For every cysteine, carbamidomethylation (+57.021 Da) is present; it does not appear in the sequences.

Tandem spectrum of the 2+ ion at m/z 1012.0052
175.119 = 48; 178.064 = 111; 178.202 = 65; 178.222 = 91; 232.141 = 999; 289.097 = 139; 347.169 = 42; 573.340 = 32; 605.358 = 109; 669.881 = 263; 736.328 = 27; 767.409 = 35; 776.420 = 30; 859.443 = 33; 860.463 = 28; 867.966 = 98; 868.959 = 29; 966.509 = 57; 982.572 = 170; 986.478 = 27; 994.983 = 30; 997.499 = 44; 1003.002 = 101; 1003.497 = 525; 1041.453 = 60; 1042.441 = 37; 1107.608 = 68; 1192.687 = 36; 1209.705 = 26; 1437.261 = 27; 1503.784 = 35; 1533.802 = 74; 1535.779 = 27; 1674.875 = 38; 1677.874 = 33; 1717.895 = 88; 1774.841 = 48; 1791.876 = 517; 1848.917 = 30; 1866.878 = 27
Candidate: CQPSPDEARPLQALLDGR (probable, 90%)
Calculated mass: 2021.9953 Da | Mass error: +0.3 ppm | Share of listed intensity explained: 81% | Backbone bonds with an ion: 8 of 17 | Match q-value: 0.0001 | Source protein: Insulin-like growth factor-binding protein 3 (IGFBP3, I0FH47) | Measured neutral mass: 2021.996 Da | Residues the ladder does not order: C1-Q2, P3-D6, A8-R9, P10-A13
Ion assignments: {"175.119": "y1", "232.141": "y2", "347.169": "y3", "573.340": "y5", "982.572": "y9", "1209.705": "y11", "605.358": "y11^2", "669.881": "y12^2", "867.966": "y16^2", "289.097": "b2", "1041.453": "b9", "1791.876": "b16", "1848.917": "b17", "1192.687": "y11-NH3", "1533.802": "y14-NH3", "767.409": "y14-NH3^2", "1717.895": "y16-NH3", "859.443": "y16-NH3^2", "1774.841": "b16-NH3", "1003.002": "prec-H2O^2", "1003.497": "prec-NH3^2"}

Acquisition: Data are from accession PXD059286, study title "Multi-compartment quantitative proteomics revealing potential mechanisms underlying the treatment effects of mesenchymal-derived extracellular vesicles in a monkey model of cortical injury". The analysed material came from Macaca mulatta. Recorded for this sample: material: depleted plasma; health: cortical injury of primary motor cortex; time: 14 days after injury (before second infusion). For digestion, trypsin was used. Spectra from Orbitrap Fusion Lumos, fragmentation method HCD.